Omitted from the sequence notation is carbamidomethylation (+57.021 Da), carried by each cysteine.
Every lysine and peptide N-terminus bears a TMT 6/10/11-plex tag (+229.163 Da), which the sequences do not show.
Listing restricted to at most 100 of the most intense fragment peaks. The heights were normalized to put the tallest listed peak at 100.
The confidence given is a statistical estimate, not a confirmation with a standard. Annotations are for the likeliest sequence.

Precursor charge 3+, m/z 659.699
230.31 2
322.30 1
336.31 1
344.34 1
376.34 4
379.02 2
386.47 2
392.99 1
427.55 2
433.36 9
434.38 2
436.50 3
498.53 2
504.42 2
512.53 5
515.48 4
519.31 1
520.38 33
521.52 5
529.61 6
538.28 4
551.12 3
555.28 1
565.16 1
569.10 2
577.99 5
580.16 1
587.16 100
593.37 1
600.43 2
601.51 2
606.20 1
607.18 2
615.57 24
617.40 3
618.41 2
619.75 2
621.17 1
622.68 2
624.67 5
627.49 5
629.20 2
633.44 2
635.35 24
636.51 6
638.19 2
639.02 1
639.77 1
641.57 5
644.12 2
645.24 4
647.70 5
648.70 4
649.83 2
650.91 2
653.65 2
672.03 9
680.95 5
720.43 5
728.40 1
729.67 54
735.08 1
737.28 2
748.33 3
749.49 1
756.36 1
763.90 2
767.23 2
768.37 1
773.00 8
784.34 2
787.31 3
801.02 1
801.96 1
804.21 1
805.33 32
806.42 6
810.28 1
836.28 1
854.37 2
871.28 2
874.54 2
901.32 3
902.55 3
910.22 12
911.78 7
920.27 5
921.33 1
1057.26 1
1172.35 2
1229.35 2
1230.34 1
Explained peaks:
y1	376.34
y2	433.36
y2 13C	434.38
y3	520.38
y3 13C	521.52
b8^2	587.16
b9^2	615.57
y4-18	617.40
y4-18 13C	618.41
y4	635.35
y4 13C	636.51
b10^2	672.03
b11^2	729.67
b12^2	773.00
y6	805.33
y6 13C	806.42
Hits:
1. RPTSISWDGLDSGK (confident)
PTMs: only the fixed ones; Theoretical neutral mass: 1976.0733 Da; Matched intensity: 63%; Bonds covered: 6 of 13; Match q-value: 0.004; From protein: Phosphatidylethanolamine-binding protein 1 (PEBP1, P30086); Taxon: Homo sapiens; Cleavage: one end was not made by the enzyme

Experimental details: Species sampled: Homo sapiens. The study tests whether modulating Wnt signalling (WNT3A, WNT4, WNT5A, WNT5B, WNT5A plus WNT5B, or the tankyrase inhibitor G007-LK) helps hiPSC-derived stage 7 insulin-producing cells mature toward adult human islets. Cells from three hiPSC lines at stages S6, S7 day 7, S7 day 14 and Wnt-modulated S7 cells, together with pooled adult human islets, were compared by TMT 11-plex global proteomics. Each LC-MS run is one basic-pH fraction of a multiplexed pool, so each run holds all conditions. Sample details: run type: fraction series; material: hiPSC-derived pancreatic endocrine cells and adult pancreatic islets (mixed in TMT pool); extract: basic pH reversed-phase peptide fraction. Proteins were proteolysed with trypsin. Data were collected with CID fragmentation on Orbitrap Fusion. Low-resolution MS/MS; allow 0.5 m/z on fragment masses.